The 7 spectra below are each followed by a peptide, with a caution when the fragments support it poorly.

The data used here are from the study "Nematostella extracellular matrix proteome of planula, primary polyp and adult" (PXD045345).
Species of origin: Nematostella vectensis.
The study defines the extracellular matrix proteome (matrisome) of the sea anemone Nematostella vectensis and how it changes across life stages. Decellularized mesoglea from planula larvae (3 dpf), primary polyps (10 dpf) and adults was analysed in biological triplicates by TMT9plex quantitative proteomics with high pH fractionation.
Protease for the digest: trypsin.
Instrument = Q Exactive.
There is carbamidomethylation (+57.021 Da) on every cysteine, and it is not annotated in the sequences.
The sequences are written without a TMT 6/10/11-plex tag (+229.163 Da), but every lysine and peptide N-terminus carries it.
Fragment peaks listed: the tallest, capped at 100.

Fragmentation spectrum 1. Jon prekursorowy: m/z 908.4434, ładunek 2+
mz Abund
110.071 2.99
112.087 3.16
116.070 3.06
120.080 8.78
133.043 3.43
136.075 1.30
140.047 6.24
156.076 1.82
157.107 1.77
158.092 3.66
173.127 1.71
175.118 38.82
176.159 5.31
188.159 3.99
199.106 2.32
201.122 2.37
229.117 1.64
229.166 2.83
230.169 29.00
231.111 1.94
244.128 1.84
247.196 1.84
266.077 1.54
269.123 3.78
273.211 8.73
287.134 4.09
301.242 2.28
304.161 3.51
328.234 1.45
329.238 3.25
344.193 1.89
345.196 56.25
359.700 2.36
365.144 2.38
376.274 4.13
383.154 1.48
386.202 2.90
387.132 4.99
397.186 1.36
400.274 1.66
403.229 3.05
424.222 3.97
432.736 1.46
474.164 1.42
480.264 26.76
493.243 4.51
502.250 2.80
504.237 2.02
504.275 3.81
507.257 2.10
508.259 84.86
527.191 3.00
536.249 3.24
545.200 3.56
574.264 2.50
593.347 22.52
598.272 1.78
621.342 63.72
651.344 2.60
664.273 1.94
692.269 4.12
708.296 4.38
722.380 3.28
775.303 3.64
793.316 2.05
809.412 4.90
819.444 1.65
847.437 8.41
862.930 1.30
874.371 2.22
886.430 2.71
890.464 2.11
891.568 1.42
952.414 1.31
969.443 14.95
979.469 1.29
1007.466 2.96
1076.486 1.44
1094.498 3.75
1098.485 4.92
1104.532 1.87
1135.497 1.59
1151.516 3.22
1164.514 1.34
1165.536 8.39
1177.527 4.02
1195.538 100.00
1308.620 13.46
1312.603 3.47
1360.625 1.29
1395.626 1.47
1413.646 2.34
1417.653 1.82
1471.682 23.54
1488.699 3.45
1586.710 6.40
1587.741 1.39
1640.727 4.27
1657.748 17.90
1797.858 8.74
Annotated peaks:
- 112.087: imm(R-NH3)
- 120.080: imm(F)
- 133.043: imm(C(cam))
- 136.075: imm(Y)
- 157.107: y1-H2O
- 158.092: y1-NH3
- 173.127: int(TV-CO)
- 175.118: y1
- 201.122: int(TV)
- 229.117: int(VE)
- 230.169: intact tag
- 287.134: y2-NH3
- 304.161: y2
- 345.196: b1
- 386.202: y3-NH3
- 387.132: int(PEC)
- 403.229: y3
- 474.164: int(PECS)
- 480.264: a2
- 504.275: y4
- 508.259: b2
- 545.200: int(PECSA)
- 593.347: a3
- 598.272: y10++
- 621.342: b3
- 651.344: y5
- 692.269: int(PECSAF)
- 722.380: y6
- 809.412: y7
- 819.444: a5
- 847.437: b5
- 952.414: y8-NH3
- 969.443: y8
- 979.469: a6
- 1007.466: b6
- 1076.486: b7-H2O
- 1094.498: b7
- 1098.485: y9
- 1165.536: b8
- 1177.527: y10-H2O
- 1195.538: y10
- 1308.620: y11
- 1312.603: b9
- 1413.646: b10
- 1471.682: y12
Shortlist:
  DYIPECSAFTVER (0.99)
Modifications: only the fixed ones; Cleavages seen: 12 of 12

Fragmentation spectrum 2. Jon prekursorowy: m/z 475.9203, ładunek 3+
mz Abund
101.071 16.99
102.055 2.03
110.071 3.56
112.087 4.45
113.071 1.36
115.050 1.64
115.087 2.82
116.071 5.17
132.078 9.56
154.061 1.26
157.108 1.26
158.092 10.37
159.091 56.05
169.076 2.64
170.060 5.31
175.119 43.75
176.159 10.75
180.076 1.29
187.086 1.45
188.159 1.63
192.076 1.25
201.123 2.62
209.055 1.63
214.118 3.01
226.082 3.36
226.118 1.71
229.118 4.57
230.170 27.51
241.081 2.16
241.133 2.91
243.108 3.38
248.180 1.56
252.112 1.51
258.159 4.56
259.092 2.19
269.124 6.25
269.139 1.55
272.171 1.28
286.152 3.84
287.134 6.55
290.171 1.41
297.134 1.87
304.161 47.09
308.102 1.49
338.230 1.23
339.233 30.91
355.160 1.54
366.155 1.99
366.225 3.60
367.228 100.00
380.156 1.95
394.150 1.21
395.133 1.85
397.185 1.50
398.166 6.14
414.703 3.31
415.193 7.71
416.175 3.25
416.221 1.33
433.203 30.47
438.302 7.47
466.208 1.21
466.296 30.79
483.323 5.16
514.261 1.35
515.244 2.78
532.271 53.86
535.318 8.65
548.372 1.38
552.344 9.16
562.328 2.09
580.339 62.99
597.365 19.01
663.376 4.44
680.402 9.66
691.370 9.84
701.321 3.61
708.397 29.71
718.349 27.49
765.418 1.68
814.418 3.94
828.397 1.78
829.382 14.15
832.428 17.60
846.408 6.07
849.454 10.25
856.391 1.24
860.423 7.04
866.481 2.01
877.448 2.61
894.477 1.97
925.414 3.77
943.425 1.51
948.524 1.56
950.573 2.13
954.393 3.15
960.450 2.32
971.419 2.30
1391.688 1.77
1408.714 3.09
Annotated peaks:
- 101.071: imm(Q)
- 102.055: imm(E)
- 110.071: imm(H)
- 112.087: imm(R-NH3)
- 157.108: y1-H2O
- 158.092: y1-NH3
- 159.091: imm(W)
- 175.119: y1
- 201.123: int(VE-CO)
- 214.118: int(VN)
- 229.118: int(VE)
- 230.170: intact tag
- 241.081: int(EE-H2O)
- 243.108: int(NQ)
- 259.092: int(EE)
- 286.152: y2-H2O
- 287.134: y2-NH3
- 304.161: y2
- 339.233: a1
- 367.228: b1
- 414.703: y6-H2O++
- 415.193: y3-H2O
- 416.175: y3-NH3
- 433.203: y3
- 438.302: a2
- 466.296: b2
- 514.261: y4-H2O
- 515.244: y4-NH3
- 532.271: y4
- 552.344: a3
- 562.328: b3-H2O
- 580.339: b3
- 680.402: a4
- 691.370: b4-NH3
- 701.321: y5-NH3
- 708.397: b4
- 718.349: y5
- 828.397: y6-H2O
- 829.382: y6-NH3
- 846.408: y6
- 866.481: a5
- 877.448: b5-NH3
- 894.477: b5
- 943.425: y7-NH3
- 960.450: y7
Shortlist:
  HVNQWVEER (0.99)
Modifications: only the fixed ones; Cleavages seen: 8 of 8

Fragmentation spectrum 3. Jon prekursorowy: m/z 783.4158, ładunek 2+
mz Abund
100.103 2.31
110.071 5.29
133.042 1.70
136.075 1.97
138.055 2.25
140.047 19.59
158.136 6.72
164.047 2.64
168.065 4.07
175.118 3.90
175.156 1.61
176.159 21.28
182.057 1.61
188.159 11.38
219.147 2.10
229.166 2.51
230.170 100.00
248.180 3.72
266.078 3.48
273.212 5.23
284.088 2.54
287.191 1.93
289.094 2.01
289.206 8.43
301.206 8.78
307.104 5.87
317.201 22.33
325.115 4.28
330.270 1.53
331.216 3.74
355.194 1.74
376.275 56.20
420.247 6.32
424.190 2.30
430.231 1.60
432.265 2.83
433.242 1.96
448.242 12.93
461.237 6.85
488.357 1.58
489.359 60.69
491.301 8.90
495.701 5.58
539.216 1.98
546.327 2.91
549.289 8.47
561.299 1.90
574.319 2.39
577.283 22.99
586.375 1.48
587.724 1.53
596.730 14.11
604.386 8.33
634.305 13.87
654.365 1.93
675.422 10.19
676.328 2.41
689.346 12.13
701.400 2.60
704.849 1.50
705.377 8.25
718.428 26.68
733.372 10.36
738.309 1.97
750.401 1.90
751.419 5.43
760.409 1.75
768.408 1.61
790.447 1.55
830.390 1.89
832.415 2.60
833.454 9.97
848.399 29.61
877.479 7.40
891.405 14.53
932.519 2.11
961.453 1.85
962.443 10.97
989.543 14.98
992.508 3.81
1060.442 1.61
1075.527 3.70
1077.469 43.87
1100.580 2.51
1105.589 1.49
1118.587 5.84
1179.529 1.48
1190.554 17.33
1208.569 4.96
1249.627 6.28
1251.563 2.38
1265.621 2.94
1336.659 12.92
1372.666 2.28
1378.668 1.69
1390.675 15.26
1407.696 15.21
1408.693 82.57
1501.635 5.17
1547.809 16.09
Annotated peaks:
- 230.170: intact tag
- 289.206: a1
- 317.201: b1
- 376.275: y1
- 420.247: a2
- 430.231: b2-H2O
- 448.242: b2
- 489.359: y2
- 549.289: a3
- 577.283: b3
- 586.375: y3-H2O
- 604.386: y3
- 634.305: b4
- 701.400: y4-NH3
- 705.377: a5
- 718.428: y4
- 733.372: b5
- 830.390: b6-H2O
- 833.454: y5
- 848.399: b6
- 932.519: y6
- 962.443: b7
- 989.543: y7
- 1060.442: b8-NH3
- 1077.469: b8
- 1100.580: y8-H2O
- 1118.587: y8
- 1190.554: b9
- 1249.627: y9
Shortlist:
  SMEGVDNDLK (0.99)
Modifications: only the fixed ones; Cleavages seen: 9 of 9

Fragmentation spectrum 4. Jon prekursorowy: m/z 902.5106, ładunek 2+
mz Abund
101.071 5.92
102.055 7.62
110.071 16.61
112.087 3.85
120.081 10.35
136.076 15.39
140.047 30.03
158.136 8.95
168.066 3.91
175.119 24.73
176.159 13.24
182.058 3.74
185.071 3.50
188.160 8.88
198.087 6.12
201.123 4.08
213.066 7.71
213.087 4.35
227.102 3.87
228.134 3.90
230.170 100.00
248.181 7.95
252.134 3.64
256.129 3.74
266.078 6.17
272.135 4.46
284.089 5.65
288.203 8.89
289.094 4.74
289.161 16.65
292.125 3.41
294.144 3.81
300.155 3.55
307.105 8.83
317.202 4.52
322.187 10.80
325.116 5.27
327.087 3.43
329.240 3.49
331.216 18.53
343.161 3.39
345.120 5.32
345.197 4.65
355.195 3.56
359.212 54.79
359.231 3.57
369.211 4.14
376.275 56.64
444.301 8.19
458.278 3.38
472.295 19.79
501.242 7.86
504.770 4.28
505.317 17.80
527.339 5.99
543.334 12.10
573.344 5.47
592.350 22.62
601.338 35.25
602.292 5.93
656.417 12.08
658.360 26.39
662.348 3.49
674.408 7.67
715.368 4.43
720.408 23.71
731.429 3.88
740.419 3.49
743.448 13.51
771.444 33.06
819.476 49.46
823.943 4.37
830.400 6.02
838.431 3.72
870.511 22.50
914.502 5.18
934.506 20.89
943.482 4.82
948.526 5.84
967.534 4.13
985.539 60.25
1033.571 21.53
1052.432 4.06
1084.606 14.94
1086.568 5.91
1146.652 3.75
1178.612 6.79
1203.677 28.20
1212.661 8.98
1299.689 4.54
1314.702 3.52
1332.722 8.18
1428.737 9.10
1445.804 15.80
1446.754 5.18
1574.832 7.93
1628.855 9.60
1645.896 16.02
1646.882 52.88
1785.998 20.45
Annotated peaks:
- 101.071: imm(Q)
- 102.055: imm(E)
- 228.134: int(VQ)
- 230.170: intact tag
- 300.155: int(LEG)
- 331.216: a1
- 343.161: int(DVQ)
- 359.212: b1
- 376.275: y1
- 444.301: a2
- 472.295: b2
- 505.317: y2
- 573.344: a3
- 592.350: y3
- 601.338: b3
- 658.360: b4
- 720.408: y4
- 743.448: a5
- 771.444: b5
- 819.476: y5
- 870.511: b6
- 934.506: y6
- 967.534: b7-H2O
- 985.539: b7
- 1033.571: y7
- 1084.606: b8
- 1146.652: y8
- 1203.677: y9
- 1212.661: b9
- 1299.689: b10
- 1314.702: y10-H2O
- 1332.722: y10
- 1428.737: b11
- 1445.804: y11
Shortlist:
  ELEGLVDVQSEK (0.99)
Modifications: only the fixed ones; Cleavages seen: 11 of 11

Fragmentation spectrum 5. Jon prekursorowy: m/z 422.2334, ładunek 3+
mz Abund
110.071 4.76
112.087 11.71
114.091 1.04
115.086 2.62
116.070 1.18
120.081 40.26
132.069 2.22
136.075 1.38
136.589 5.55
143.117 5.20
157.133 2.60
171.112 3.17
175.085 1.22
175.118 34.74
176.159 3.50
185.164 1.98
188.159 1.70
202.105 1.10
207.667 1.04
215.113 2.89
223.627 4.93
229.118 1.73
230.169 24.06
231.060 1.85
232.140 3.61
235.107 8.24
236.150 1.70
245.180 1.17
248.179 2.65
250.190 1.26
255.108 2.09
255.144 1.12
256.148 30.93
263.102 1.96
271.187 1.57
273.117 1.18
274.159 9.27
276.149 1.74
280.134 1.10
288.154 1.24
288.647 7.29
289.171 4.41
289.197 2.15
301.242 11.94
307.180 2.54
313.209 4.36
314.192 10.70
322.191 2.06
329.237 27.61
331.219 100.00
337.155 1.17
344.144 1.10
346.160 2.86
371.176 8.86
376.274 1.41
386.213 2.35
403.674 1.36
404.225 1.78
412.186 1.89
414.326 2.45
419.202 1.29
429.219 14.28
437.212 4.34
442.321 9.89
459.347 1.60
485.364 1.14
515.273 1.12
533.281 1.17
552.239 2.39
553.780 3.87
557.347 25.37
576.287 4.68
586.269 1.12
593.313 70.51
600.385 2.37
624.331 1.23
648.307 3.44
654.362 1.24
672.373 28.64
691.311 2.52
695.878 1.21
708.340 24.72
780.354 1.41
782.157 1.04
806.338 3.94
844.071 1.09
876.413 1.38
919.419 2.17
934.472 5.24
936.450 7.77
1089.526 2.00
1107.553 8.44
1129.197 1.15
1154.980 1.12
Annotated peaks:
- 112.087: imm(R-NH3)
- 120.081: imm(F)
- 175.118: y1
- 215.113: y3-NH3++
- 223.627: y3++
- 229.118: int(ID)
- 230.169: intact tag
- 231.060: int(DD)
- 235.107: int(DF-CO)
- 263.102: int(DF)
- 288.154: y4-H2O++
- 288.647: y4-NH3++
- 301.242: a1
- 313.209: y2-H2O
- 314.192: y2-NH3
- 329.237: b1
- 331.219: y2
- 344.144: int(IDD)
- 346.160: y5-NH3++
- 403.674: y6-NH3++
- 412.186: y6++
- 414.326: a2
- 419.202: int(FDR)
- 429.219: y3-NH3
- 442.321: b2
- 557.347: b3
- 576.287: y4-NH3
- 593.313: y4
- 654.362: b4-H2O
- 672.373: b4
- 691.311: y5-NH3
- 708.340: y5
- 806.338: y6-NH3
- 919.419: y7-NH3
- 934.472: b6
- 936.450: y7
Shortlist:
  VIDDFDRR (0.99)
Modifications: only the fixed ones; Cleavages seen: 7 of 7

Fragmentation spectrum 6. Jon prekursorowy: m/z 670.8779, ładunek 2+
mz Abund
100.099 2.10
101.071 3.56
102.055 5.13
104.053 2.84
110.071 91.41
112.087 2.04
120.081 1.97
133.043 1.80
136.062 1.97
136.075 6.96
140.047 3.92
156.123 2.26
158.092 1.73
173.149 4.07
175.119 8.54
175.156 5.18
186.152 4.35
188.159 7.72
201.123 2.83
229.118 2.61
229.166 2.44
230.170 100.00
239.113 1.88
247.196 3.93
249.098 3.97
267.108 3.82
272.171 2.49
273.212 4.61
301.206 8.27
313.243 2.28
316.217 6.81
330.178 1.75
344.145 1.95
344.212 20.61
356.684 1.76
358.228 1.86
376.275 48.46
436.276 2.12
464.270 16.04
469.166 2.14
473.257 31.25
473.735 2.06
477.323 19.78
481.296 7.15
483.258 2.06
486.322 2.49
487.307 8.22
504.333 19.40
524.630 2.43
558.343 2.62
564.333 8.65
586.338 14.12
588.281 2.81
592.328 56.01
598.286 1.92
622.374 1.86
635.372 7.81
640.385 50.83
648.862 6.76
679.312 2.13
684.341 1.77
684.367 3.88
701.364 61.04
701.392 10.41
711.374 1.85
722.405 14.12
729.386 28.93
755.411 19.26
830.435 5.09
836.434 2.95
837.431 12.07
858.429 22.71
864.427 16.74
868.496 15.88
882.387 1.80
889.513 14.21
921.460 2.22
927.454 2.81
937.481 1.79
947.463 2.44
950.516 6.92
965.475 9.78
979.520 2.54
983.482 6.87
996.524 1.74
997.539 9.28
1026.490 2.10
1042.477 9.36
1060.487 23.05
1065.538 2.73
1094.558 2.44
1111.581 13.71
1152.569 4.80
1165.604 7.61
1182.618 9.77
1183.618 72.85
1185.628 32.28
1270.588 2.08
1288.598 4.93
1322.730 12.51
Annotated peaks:
- 102.055: imm(E)
- 136.075: imm(Y)
- 230.170: intact tag
- 316.217: a1
- 344.212: b1
- 376.275: y1
- 473.257: b2
- 477.323: y2
- 558.343: a3
- 586.338: b3
- 622.374: y3-H2O
- 640.385: y3
- 684.341: b4-NH3
- 701.364: b4
- 755.411: y4
- 836.434: a5
- 864.427: b5
- 868.496: y5
- 937.481: a6
- 947.463: b6-H2O
- 965.475: b6
- 979.520: y6-H2O
- 997.539: y6
Shortlist:
  NEIDYTK (0.50)
  NELDYTK (0.50)
The I/L forms fit the peaks equally well.

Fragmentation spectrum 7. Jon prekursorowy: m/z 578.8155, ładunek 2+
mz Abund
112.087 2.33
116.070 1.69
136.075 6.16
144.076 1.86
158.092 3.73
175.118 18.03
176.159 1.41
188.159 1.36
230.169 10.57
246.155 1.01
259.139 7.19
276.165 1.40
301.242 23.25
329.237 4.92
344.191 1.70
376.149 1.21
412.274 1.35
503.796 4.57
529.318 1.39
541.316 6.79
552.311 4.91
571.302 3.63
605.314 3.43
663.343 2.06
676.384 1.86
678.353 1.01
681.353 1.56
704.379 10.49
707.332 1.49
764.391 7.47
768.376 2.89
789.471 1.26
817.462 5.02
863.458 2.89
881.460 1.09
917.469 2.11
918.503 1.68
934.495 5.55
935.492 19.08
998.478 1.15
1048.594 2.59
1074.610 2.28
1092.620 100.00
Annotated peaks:
- 112.087: imm(R-NH3)
- 136.075: imm(Y)
- 158.092: y1-NH3
- 175.118: y1
- 230.169: intact tag
- 259.139: y2-NH3
- 276.165: y2
- 301.242: a1
- 329.237: b1
- 412.274: b2-CH4SO
- 541.316: b3-CH4SO
- 552.311: y4
- 605.314: b3
- 663.343: y5-H2O
- 681.353: y5
- 704.379: b4-CH4SO
- 764.391: y6-CH4SO
- 768.376: b4
- 817.462: b5-CH4SO
- 881.460: b5
- 918.503: b6-CH4SO
Shortlist:
  VM[+15.9949]EYITR (0.99)
Modifications: oxidation on M2; Cleavages seen: 6 of 6